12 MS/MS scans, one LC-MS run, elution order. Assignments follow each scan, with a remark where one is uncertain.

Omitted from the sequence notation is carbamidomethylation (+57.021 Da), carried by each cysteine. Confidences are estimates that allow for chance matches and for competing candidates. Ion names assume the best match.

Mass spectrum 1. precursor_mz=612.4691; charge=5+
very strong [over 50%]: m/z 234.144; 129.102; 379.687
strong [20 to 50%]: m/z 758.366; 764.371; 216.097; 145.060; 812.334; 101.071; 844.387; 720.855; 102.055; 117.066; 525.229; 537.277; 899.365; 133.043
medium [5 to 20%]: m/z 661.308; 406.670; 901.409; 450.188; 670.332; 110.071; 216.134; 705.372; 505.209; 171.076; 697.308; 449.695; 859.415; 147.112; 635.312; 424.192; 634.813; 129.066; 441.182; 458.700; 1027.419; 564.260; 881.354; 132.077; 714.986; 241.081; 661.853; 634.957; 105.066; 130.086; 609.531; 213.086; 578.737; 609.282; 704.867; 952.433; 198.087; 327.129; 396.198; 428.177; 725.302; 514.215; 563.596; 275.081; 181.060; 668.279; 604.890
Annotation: 147.112 -> y1, 234.144 -> y2, 564.260 -> y6, 661.308 -> y7, 758.366 -> y8, 379.687 -> y8^2+, 859.415 -> y9, 634.813 -> y13^2+, 670.332 -> y14^2+, 720.855 -> y15^2+, 764.371 -> y16^2+, 844.387 -> y17^2+, 901.409 -> y18^2+, 634.957 -> y19^3+, 145.060 -> b2, 216.097 -> b3, 424.192 -> b5, 537.277 -> b6, 697.308 -> b7, 812.334 -> b8, 406.670 -> b8^2+, 899.365 -> b9, 450.188 -> b9^2+, 1027.419 -> b10, 514.215 -> b10^2+, 578.737 -> b11^2+, 129.102 -> y1-H2O, 130.086 -> y1-NH3, 216.134 -> y2-H2O, 198.087 -> b3-H2O, 881.354 -> b9-H2O, 441.182 -> b9-H2O^2+, 505.209 -> b10-H2O^2+, 117.066 -> a2, 396.198 -> a5, 129.066 -> internal GA, 275.081 -> internal NC, 428.177 -> internal PSGAD, 525.229 -> internal PPSGAD, 101.071 -> imm. Q, 102.055 -> imm. E, 110.071 -> imm. H, 133.043 -> imm. C(cam), 635.312 -> y13^2+ isotope
Peptide: SGAAHLCDSQETNCSTAGHSKTPPSGADSK
Confidence in the match: almost certain, 99%
Protein: Ubiquitin carboxyl-terminal hydrolase 36 (USP36, Q9P275)
Position in protein: 632-661

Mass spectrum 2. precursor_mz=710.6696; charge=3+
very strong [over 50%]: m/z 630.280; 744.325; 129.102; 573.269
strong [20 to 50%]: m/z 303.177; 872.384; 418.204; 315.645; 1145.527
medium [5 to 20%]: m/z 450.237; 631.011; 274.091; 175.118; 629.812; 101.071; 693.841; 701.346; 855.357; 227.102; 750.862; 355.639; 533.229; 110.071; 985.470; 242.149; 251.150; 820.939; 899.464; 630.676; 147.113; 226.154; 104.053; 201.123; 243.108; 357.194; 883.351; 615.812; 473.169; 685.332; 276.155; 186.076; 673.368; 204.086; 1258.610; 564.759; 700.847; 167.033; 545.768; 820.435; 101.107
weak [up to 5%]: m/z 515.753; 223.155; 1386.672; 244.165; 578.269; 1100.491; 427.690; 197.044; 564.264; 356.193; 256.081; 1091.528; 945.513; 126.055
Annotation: 175.118 -> y1, 303.177 -> y3, 418.204 -> y4, 533.229 -> y5, 630.280 -> y6, 315.645 -> y6^2+, 744.325 -> y7, 872.384 -> y8, 985.470 -> y9, 1100.491 -> y10, 226.154 -> b2, 357.194 -> b3, 673.368 -> b6, 899.464 -> b8, 450.237 -> b8^2+, 515.753 -> b9^2+, 1145.527 -> b10, 573.269 -> b10^2+, 1258.610 -> b11, 629.812 -> b11^2+, 1386.672 -> b12, 693.841 -> b12^2+, 750.862 -> b13^2+, 855.357 -> y8-NH3, 427.690 -> y8-H2O^2+, 564.264 -> b10-H2O^2+, 564.759 -> b10-NH3^2+, 685.332 -> b12-NH3^2+, 101.107 -> a1, 227.102 -> internal PE, 242.149 -> internal IQ, 243.108 -> internal QN, 356.193 -> internal IQN, 473.169 -> internal PEMD, 101.071 -> imm. Q, 104.053 -> imm. M
Peptide: KPMKTSPEMDIQNPDDGAR
Confidence in the match: almost certain, 99%
Protein: Proliferation marker protein Ki-67 (MKI67, P46013)
Position in protein: 3123-3141

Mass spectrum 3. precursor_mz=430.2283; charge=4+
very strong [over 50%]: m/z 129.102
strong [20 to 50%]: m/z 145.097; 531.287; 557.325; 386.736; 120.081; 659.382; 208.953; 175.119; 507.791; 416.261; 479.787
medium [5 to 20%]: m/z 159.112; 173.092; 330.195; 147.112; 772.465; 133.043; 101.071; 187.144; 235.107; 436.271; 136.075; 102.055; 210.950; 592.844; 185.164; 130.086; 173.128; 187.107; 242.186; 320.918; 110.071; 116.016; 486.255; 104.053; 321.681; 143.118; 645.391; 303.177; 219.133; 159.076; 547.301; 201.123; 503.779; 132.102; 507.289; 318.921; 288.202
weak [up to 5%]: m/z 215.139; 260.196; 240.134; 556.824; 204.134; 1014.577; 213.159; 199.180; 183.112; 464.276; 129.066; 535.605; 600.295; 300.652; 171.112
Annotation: 175.119 -> y1, 288.202 -> y2, 416.261 -> y3, 531.287 -> y4, 659.382 -> y5, 330.195 -> y5^2+, 772.465 -> y6, 386.736 -> y6^2+, 436.271 -> y7^2+, 479.787 -> y8^2+, 535.605 -> y13^3+, 242.186 -> b2, 486.255 -> b4, 600.295 -> b5, 300.652 -> b5^2+, 321.681 -> y5-NH3^2+, 101.071 -> imm. Q, 102.055 -> imm. E, 133.043 -> imm. C(cam)
Peptide: LKEDNCSVLKDQLR
Confidence in the match: almost certain, 99%
Protein: Golgin subfamily B member 1 (GOLGB1, Q14789)
Position in protein: 2228-2241

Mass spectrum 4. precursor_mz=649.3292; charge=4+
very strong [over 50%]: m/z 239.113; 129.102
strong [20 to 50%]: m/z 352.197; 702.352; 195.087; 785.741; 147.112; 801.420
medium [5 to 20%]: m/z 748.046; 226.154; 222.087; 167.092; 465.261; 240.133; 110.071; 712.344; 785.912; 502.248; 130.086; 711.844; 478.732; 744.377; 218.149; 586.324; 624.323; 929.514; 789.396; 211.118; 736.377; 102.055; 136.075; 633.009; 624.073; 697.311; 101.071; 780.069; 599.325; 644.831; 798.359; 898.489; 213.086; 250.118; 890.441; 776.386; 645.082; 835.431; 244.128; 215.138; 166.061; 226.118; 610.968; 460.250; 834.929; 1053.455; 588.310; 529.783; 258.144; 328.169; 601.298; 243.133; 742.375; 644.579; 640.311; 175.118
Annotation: 147.112 -> y1, 218.149 -> y2, 460.250 -> y4, 588.310 -> y5, 702.352 -> y6, 801.420 -> y7, 929.514 -> y8, 465.261 -> y8^2+, 529.783 -> y9^2+, 586.324 -> y10^2+, 736.377 -> y13^2+, 785.912 -> y14^2+, 898.489 -> y16^2+, 599.325 -> y16^3+, 633.009 -> y17^3+, 748.046 -> y20^3+, 785.741 -> y21^3+, 239.113 -> b2, 352.197 -> b3, 697.311 -> b6, 798.359 -> b7, 711.844 -> b13^2+, 129.102 -> y1-H2O, 130.086 -> y1-NH3, 211.118 -> a2, 644.579 -> precursor-H2O^4+, 644.831 -> precursor-NH3^4+, 215.138 -> internal LT, 226.154 -> internal PK, 240.133 -> internal EK-H2O, 243.133 -> internal IE, 258.144 -> internal EK, 101.071 -> imm. Q, 102.055 -> imm. E, 110.071 -> imm. H, 645.082 -> precursor-NH3^4+ isotope, 712.344 -> b13^2+ isotope
Peptide: THLTEDTPKVNADIEKVNQNQAK at M+1
Confidence in the match: highly likely, 90%
Protein: Sterol-4-alpha-carboxylate 3-dehydrogenase, decarboxylating (NSDHL, Q15738)
Position in protein: 16-38

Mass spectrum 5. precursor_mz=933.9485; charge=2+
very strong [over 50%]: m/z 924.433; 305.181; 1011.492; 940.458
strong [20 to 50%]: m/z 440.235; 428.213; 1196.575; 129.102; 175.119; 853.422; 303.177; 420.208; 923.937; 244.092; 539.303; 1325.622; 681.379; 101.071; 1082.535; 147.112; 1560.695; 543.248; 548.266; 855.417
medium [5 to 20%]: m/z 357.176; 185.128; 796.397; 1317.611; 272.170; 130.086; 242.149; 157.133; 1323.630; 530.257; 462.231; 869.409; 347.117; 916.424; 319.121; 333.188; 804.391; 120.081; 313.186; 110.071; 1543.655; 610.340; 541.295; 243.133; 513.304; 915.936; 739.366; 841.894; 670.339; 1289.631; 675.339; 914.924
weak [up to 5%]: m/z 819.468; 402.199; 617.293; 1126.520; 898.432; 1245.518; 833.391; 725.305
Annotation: 175.119 -> y1, 303.177 -> y2, 440.235 -> y3, 539.303 -> y4, 610.340 -> y5, 681.379 -> y6, 796.397 -> y7, 853.422 -> y8, 940.458 -> y9, 1011.492 -> y10, 1082.535 -> y11, 1196.575 -> y12, 1325.622 -> y13, 185.128 -> b2, 313.186 -> b3, 428.213 -> b4, 541.295 -> b5, 670.339 -> b6, 855.417 -> b8, 157.133 -> a2, 513.304 -> a5, 242.149 -> internal LQ, 243.133 -> internal LE, 244.092 -> internal QD, 357.176 -> internal LQD, 101.071 -> imm. Q, 110.071 -> imm. H
Peptide: ALQDLENAASGDAAVHQR at M+1
Confidence in the match: highly likely, 90%
Protein: Regulation of nuclear pre-mRNA domain-containing protein 1A (RPRD1A, Q96P16)
Position in protein: 169-186

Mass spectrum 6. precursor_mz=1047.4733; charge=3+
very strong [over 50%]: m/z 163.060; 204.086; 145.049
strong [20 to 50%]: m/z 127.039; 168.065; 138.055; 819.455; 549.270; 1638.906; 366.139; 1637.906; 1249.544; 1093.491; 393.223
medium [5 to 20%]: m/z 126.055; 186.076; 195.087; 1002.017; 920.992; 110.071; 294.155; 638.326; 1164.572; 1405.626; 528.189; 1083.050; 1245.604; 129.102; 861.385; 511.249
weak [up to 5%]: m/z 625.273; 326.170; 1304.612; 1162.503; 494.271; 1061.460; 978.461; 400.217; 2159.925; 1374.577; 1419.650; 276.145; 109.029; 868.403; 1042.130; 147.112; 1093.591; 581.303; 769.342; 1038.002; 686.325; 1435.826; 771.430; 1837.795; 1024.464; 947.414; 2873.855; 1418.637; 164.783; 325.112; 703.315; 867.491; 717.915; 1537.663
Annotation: 147.112 -> y1, 549.270 -> y5, 686.325 -> y6, 947.414 -> y9, 1061.460 -> y10, 1162.503 -> y11, 1249.544 -> y12, 625.273 -> y12^2+, 1405.626 -> y14, 703.315 -> y14^2+, 861.385 -> y17^2+, 195.087 -> b2, 294.155 -> b3, 393.223 -> b4, 494.271 -> b5, 581.303 -> b6, 638.326 -> b7, 978.461 -> b11, 1093.491 -> b12, 1418.637 -> b15, 129.102 -> y1-H2O, 276.145 -> b3-H2O, 326.170 -> internal DPL, 511.249 -> internal PLDGQ, 110.071 -> imm. H, 1419.650 -> b15 isotope
Peptide: HGVVTSGPGGEDPLDGQMGVSTNSSSHPMSSK at M+1
Confidence in the match: highly likely, 90%
Protein: Mediator of RNA polymerase II transcription subunit 1 (MED1, Q15648)
Position in protein: 1312-1343

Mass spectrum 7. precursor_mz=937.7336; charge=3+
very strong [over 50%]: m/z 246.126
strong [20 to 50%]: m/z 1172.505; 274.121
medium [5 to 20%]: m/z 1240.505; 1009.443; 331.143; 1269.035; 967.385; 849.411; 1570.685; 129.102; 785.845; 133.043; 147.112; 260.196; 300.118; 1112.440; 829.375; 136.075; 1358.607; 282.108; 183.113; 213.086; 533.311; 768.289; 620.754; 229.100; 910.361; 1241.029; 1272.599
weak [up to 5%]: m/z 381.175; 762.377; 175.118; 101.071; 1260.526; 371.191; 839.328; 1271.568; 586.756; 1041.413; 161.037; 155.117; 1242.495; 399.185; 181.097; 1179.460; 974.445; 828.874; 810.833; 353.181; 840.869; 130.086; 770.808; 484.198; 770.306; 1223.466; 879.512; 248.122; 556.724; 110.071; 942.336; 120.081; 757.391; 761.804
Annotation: 147.112 -> y1, 260.196 -> y2, 533.311 -> y4, 762.377 -> y6, 849.411 -> y7, 1009.443 -> y8, 1172.505 -> y9, 586.756 -> y9^2+, 1271.568 -> y10, 1358.607 -> y11, 1570.685 -> y13, 785.845 -> y13^2+, 1269.035 -> y22^2+, 274.121 -> b2, 331.143 -> b3, 942.336 -> b8, 1041.413 -> b9, 1112.440 -> b10, 556.724 -> b10^2+, 1240.505 -> b11, 620.754 -> b11^2+, 770.306 -> b14^2+, 129.102 -> y1-H2O, 130.086 -> y1-NH3, 840.869 -> y14-H2O^2+, 1260.526 -> y22-NH3^2+, 1223.466 -> b11-NH3, 810.833 -> b15-H2O^2+, 133.043 -> a1, 246.126 -> a2, 213.086 -> internal PD, 282.108 -> internal PDS-H2O, 300.118 -> internal PDS, 399.185 -> internal PDSV, 101.071 -> imm. Q, 110.071 -> imm. H, 136.075 -> imm. Y, 770.808 -> b14^2+ isotope
Peptide: CIGPGCCHVAQPDSVYCSNDCILK at M+1
Confidence in the match: highly likely, 90%
Protein: Death-inducer obliterator 1 (DIDO1, Q9BTC0)
Position in protein: 397-420

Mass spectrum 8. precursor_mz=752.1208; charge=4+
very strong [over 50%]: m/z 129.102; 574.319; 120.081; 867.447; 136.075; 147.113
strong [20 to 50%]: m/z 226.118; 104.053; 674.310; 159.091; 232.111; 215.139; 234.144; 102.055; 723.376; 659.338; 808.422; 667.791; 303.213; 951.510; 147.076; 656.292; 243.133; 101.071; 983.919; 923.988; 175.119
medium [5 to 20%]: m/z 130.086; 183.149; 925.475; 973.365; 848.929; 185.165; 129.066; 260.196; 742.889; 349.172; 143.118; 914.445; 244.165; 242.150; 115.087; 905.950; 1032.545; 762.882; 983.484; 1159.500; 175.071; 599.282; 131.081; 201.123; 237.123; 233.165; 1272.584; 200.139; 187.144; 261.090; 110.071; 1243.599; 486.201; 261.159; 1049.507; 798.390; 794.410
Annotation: 147.113 -> y1, 234.144 -> y2, 349.172 -> y3, 574.319 -> y5, 951.510 -> y8, 867.447 -> y15^2+, 923.988 -> y16^2+, 659.338 -> y17^3+, 175.071 -> b2, 674.310 -> b6, 1159.500 -> b10, 1272.584 -> b11, 129.102 -> y1-H2O, 130.086 -> y1-NH3, 147.076 -> a2, 486.201 -> internal PQME, 599.282 -> internal PQMEL, 101.071 -> imm. Q, 102.055 -> imm. E, 104.053 -> imm. M, 136.075 -> imm. Y
Peptide: SSKDQQPQMELPLQGCNITYIPKDSK
Confidence in the match: highly likely, 90%
Protein: Actin filament-associated protein 1 (AFAP1, Q8N556)
Position in protein: 186-211

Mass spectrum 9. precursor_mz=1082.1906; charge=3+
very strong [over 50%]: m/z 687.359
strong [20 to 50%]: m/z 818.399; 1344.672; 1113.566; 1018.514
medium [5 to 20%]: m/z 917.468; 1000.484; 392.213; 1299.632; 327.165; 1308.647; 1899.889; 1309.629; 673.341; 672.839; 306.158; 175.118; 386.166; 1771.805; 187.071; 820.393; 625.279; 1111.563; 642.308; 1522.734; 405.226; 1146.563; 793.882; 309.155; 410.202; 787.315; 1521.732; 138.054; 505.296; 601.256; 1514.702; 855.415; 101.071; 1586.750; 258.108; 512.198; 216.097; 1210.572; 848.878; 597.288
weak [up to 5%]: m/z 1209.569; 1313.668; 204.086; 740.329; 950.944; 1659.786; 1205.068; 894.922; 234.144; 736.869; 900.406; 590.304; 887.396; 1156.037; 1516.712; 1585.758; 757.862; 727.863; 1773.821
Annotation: 175.118 -> y1, 306.158 -> y2, 405.226 -> y3, 590.304 -> y5, 687.359 -> y6, 818.399 -> y7, 917.468 -> y8, 1018.514 -> y9, 1146.563 -> y10, 1344.672 -> y12, 672.839 -> y12^2+, 736.869 -> y13^2+, 1586.750 -> y30^2+, 258.108 -> b3, 740.329 -> b8, 887.396 -> b9, 1000.484 -> b10, 1113.566 -> b11, 1299.632 -> b13, 757.862 -> b15^2+, 1585.758 -> b16, 1771.805 -> b18, 1899.889 -> b19, 727.863 -> y13-H2O^2+, 1205.068 -> b24-NH3^2+, 187.071 -> internal AD, 216.097 -> internal SQ, 309.155 -> internal QPT-H2O, 327.165 -> internal QPT, 386.166 -> internal QAGE, 101.071 -> imm. Q, 673.341 -> y12^2+ isotope
Peptide: AADGPGDRFIIGESQAGEQPTQTVMPGQVMR at M+1
Confidence in the match: highly likely, 90%
Protein: Gephyrin (GPHN, Q9NQX3)
Position in protein: 380-410

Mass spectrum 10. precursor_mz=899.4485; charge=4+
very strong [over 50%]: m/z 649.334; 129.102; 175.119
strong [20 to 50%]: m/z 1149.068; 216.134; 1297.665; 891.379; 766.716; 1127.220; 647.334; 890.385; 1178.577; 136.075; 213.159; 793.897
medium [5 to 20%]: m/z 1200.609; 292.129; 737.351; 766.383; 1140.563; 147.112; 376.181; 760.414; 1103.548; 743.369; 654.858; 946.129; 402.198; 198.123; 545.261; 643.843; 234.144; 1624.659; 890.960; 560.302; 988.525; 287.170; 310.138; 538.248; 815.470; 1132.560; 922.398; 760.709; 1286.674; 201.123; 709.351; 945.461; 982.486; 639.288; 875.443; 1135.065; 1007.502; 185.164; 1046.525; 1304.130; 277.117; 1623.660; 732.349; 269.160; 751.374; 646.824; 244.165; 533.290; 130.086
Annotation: 147.112 -> y1, 376.181 -> y3, 560.302 -> y5, 647.334 -> y6, 760.414 -> y7, 875.443 -> y8, 988.525 -> y9, 1103.548 -> y10, 1200.609 -> y11, 1297.665 -> y12, 649.334 -> y12^2+, 216.134 -> b2, 287.170 -> b3, 402.198 -> b4, 732.349 -> b8, 545.261 -> b12^2+, 709.351 -> b15^2+, 1149.068 -> b24^2+, 766.383 -> b24^3+, 945.461 -> b29^3+, 129.102 -> y1-H2O, 130.086 -> y1-NH3, 198.123 -> b2-H2O, 269.160 -> b3-H2O, 1140.563 -> b24-NH3^2+, 201.123 -> internal LS, 310.138 -> internal PPD, 538.248 -> internal PPDLD, 766.716 -> b24^3+ isotope
Peptide: SKADSSGVGKGDLQSTLLEGHGTAPPDLDLSAINDK at M+1
Confidence in the match: about even, 60%
Other contenders: SKADSSGVGKGDLQ[+0.9840]STLLEGHGTAPPDLDLSAINDK [less likely, 30%]
Protein: HAUS augmin-like complex subunit 8 (HAUS8, Q9BT25)
Position in protein: 75-110

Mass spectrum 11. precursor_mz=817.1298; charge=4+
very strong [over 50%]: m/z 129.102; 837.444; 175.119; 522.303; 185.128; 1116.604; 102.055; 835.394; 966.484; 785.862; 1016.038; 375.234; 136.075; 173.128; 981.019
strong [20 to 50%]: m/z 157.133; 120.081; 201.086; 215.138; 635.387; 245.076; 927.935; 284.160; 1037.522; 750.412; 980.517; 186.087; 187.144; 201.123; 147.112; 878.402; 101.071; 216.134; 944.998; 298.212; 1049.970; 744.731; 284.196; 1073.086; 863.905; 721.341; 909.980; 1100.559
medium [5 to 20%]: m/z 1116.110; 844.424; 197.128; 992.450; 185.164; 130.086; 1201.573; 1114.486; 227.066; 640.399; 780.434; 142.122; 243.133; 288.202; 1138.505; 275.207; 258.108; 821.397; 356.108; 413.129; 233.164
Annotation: 175.119 -> y1, 288.202 -> y2, 375.234 -> y3, 522.303 -> y4, 635.387 -> y5, 750.412 -> y6, 837.444 -> y7, 966.484 -> y8, 1037.522 -> y9, 640.399 -> b6, 1100.559 -> b9, 721.341 -> b12^2+, 785.862 -> b13^2+, 835.394 -> b14^2+, 863.905 -> b15^2+, 927.935 -> b16^2+, 992.450 -> b17^2+, 1049.970 -> b18^2+, 1114.486 -> b19^2+, 284.196 -> internal ALV, 101.071 -> imm. Q, 102.055 -> imm. E, 120.081 -> imm. F, 136.075 -> imm. Y
Peptide: KALVLDCHYPEDEVGQEDEAESDIFSIR at M+1
Confidence in the match: highly likely, 90%
Protein: Complement component 1 Q subcomponent-binding protein, mitochondrial (C1QBP, Q07021)
Position in protein: 180-207

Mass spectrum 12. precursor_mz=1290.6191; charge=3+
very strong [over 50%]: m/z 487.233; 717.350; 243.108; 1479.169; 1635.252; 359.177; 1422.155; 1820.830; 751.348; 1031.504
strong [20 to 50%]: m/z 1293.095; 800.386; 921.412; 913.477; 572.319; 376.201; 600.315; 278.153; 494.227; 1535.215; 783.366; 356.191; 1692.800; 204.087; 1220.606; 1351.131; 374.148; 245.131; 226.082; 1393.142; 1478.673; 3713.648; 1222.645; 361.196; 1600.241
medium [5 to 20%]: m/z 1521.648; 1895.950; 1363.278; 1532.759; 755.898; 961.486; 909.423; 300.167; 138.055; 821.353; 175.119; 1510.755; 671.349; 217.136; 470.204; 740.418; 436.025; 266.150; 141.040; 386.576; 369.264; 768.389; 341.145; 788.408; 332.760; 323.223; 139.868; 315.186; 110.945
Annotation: 278.153 -> y2, 494.227 -> y4, 1220.606 -> y10, 1293.095 -> y22^2+, 1393.142 -> y24^2+, 1478.673 -> y26^2+, 1535.215 -> y27^2+, 1635.252 -> y29^2+, 245.131 -> b2, 359.177 -> b3, 487.233 -> b4, 600.315 -> b5, 671.349 -> b6, 800.386 -> b7, 913.477 -> b8, 470.204 -> b4-NH3, 783.366 -> b7-NH3, 217.136 -> a2, 572.319 -> a5, 356.191 -> internal NQL, 374.148 -> internal MNQ, 1479.169 -> y26^2+ isotope
Peptide: LMNQLAELNGSIGNYCQDVTDAQIKNELLESEMK at M+1
Confidence in the match: highly likely, 90%
Protein: Golgin subfamily B member 1 (GOLGB1, Q14789)
Position in protein: 1926-1959

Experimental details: organism=Homo sapiens. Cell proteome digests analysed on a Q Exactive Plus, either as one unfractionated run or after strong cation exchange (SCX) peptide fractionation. Conditions of this sample: method: strong cation exchange fractionation; extract: strong cation exchange peptide fraction; fraction: SCX fraction 5. The digesting enzyme was trypsin. The technique used to fragment the peptides was HCD.